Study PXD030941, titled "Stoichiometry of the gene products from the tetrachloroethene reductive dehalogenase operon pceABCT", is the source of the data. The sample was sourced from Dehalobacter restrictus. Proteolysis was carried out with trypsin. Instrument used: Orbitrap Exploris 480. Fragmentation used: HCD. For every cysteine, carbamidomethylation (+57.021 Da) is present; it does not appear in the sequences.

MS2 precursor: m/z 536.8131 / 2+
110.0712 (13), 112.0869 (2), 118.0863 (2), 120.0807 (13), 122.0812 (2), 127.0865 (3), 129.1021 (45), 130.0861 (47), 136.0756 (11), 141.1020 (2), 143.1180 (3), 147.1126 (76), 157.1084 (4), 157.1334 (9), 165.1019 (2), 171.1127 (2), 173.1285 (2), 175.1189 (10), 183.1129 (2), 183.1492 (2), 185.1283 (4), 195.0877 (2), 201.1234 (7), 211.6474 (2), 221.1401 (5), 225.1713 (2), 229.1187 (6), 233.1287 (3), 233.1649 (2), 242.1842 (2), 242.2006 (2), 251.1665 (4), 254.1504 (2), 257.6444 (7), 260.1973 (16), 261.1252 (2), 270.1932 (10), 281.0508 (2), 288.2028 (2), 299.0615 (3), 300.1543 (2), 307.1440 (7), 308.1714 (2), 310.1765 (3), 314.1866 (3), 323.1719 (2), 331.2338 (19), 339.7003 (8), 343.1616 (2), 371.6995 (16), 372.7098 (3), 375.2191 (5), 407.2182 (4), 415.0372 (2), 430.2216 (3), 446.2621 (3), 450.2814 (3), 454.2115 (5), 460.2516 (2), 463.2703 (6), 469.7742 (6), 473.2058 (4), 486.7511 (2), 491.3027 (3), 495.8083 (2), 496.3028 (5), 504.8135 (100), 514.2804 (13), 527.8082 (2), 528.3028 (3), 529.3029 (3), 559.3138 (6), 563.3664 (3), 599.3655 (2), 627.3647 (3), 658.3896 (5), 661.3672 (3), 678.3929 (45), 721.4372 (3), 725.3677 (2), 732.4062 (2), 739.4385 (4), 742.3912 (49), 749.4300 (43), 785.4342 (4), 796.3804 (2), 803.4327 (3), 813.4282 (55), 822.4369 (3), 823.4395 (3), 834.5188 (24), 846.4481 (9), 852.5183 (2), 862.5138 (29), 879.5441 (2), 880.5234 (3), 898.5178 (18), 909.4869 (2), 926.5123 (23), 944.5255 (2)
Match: RLPM[Oxidation]LDAIK
Posterior probability: 0.99
Precursor mass error: +0.6 ppm
Protein match: Lysine--tRNA ligase (lysS, A0A857DGK2)
Observed mass: 1071.612 Da
Order not fixed by the main ion series: R1-L2, P3-M4
Identified fragments: 112.0869 -> imm R-NH3, 129.1021 -> y1-H2O, 130.0861 -> y1-NH3, 147.1126 -> y1, 157.1334 -> internal AI-CO, 185.1283 -> internal AI, 201.1234 -> internal LD-CO, 229.1187 -> internal LD, 242.1842 -> y2-H2O, 242.2006 -> a2, 257.6444 -> b4++, 260.1973 -> y2, 261.1252 -> internal M[Oxidation]L, 270.1932 -> b2, 300.1543 -> internal LDA, 314.1866 -> b5++, 331.2338 -> y3, 371.6995 -> b6++, 407.2182 -> b7++, 446.2621 -> y4, 450.2814 -> b4-CH4SO, 473.2058 -> internal PM[Oxidation]LD, 504.8135 -> parent-CH4SO++, 514.2804 -> b4, 527.8082 -> parent-H2O++, 528.3028 -> parent-NH3++, 563.3664 -> b5-CH4SO, 599.3655 -> a5, 627.3647 -> b5, 678.3929 -> b6-CH4SO, 725.3677 -> b6-NH3, 739.4385 -> y7-CH4SO, 742.3912 -> b6, 749.4300 -> b7-CH4SO, 785.4342 -> a7, 803.4327 -> y7, 813.4282 -> b7, 852.5183 -> y8-CH4SO, 862.5138 -> b8-CH4SO, 898.5178 -> a8, 909.4869 -> b8-NH3, 926.5123 -> b8